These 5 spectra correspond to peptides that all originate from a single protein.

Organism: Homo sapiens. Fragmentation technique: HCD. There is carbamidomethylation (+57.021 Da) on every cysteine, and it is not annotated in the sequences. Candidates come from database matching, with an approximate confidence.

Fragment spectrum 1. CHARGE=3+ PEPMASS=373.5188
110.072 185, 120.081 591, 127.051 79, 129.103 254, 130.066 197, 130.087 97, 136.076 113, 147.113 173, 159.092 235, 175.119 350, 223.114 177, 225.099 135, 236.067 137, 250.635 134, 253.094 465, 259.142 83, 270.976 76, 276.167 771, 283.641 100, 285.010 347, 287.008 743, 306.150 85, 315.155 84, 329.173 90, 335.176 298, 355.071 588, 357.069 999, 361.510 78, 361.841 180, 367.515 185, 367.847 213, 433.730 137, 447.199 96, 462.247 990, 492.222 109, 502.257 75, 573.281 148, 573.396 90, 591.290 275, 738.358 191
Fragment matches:
  175.12 y1 +R
  276.17 y2 +T
  462.25 y3 +W
  591.29 y4 +E
  738.36 y5 +F
  433.73 y6++ +K
  502.26 y7++ +H
  335.18 y7+++
  253.09 b2 +DH
  127.05 b2++
  259.14 y2-NH3
  223.11 y3-NH3++
  573.28 y4-H2O
  225.10 a2
  367.52 parent-H2O+++
  367.85 parent-NH3+++
  110.07 imm H
  120.08 imm F
  159.09 imm W
Best match: DHKFEWTR
Est. probability: 0.99

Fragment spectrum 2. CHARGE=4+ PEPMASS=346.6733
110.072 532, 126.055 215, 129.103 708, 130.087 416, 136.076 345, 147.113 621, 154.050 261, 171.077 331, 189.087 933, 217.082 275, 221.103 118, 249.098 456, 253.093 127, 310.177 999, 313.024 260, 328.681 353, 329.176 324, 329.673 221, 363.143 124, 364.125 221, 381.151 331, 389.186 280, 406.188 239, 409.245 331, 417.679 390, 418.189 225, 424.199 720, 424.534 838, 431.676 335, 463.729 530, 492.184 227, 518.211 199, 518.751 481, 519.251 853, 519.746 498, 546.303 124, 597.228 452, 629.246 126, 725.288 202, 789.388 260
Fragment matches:
  147.11 y1 +K
  310.18 y2 +Y
  409.25 y3 +V
  546.30 y4 +H
  789.39 y6 +DQ
  463.73 y7++ +H
  424.20 y10+++ +SEQ
  129.10 y1-H2O
  130.09 y1-NH3
  518.75 y8-H2O++
  189.09 int. SE-CO
  217.08 int. SE
  253.09 int. HD
  381.15 int. QHD
  518.21 int. HDQH
  110.07 imm H
  136.08 imm Y
  424.53 y10+++ isotope
Best match: LSEQHDQHVYK
Est. probability: 0.99

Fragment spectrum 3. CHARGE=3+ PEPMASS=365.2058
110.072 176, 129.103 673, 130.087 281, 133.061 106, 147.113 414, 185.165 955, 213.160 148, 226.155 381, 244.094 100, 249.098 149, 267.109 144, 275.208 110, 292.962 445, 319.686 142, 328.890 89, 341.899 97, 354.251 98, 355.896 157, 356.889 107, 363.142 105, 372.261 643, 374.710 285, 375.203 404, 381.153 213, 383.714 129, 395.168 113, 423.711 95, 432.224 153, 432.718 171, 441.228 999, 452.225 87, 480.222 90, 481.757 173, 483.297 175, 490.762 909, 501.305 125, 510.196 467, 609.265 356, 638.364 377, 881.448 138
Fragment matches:
  147.11 y1 +K
  275.21 y2 +K
  372.26 y3 +P
  501.31 y4 +E
  638.36 y5 +H
  319.69 y5++
  383.71 y6++ +Q
  881.45 y7 +D
  441.23 y7++
  490.76 y8++ +V
  213.16 b2 +LV
  129.10 y1-H2O
  130.09 y1-NH3
  354.25 y3-H2O
  483.30 y4-H2O
  374.71 y6-H2O++
  375.20 y6-NH3++
  432.22 y7-H2O++
  432.72 y7-NH3++
  481.76 y8-H2O++
  185.17 a2
  226.16 int. PK
  244.09 int. DQ
  249.10 int. HE-H2O
  267.11 int. HE
  381.15 int. DQH
  395.17 int. QHE
  480.22 int. VDQH
  510.20 int. DQHE
  110.07 imm H
Best match: LVDQHEPKK
Est. probability: 0.99

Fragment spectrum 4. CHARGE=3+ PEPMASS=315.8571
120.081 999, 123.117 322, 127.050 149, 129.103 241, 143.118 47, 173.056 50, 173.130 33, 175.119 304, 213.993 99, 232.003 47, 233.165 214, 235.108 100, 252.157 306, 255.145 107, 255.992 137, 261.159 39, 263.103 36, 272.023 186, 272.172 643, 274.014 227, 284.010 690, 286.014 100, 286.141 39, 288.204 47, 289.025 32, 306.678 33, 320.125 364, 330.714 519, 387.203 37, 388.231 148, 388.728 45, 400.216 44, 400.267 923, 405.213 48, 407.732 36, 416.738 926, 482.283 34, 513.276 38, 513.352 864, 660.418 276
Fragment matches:
  175.12 y1 +R
  272.17 y2 +P
  400.27 y3 +K
  513.35 y4 +L
  660.42 y5 +F
  330.71 y5++
  388.23 y6++ +D
  416.74 y7++ +G
  286.14 b3 +LGD
  255.15 y2-NH3
  407.73 y7-H2O++
  143.12 a2
  173.06 int. GD
  233.17 int. FL-CO
  235.11 int. DF-CO
  261.16 int. FL
  263.10 int. DF
  320.13 int. GDF
  120.08 imm F
Best match: LGDFLKPR
Est. probability: 0.99

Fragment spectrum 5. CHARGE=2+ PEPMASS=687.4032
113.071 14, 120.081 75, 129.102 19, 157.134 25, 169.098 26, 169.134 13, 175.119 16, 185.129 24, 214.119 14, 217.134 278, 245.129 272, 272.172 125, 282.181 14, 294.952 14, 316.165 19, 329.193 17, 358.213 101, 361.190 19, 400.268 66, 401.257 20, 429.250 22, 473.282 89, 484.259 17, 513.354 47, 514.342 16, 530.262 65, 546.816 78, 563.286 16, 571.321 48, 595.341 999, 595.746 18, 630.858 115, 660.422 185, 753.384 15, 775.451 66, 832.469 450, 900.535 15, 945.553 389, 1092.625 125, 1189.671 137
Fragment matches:
  175.12 y1 +R
  272.17 y2 +P
  400.27 y3 +K
  513.35 y4 +L
  660.42 y5 +F
  775.45 y6 +D
  832.47 y7 +G
  945.55 y8 +L
  473.28 y8++
  1092.63 y9 +F
  546.82 y9++
  1189.67 y10 +P
  595.34 y10++
  630.86 y11++ +A
  185.13 b2 +LA
  282.18 b3 +P
  429.25 b4 +F
  157.13 a2
  401.26 a4
  169.10 int. AP
  217.13 int. PF-CO
  245.13 int. PF
  316.17 int. APF
  358.21 int. PFL
  530.26 int. PFLGD
  120.08 imm F
Best match: LAPFLGDFLKPR
Est. probability: 0.99

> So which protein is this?
Small RNA 2'-O-methyltransferase (HENMT1, Q5T8I9).

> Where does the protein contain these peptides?
LVDQHEPKK (42-50), LAPFLGDFLKPR (91-102), LGDFLKPR (95-102), DHKFEWTR (180-187), LSEQHDQHVYK (241-251).

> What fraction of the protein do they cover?
Residues covered: 40; residues in the protein: 393; coverage: 10%.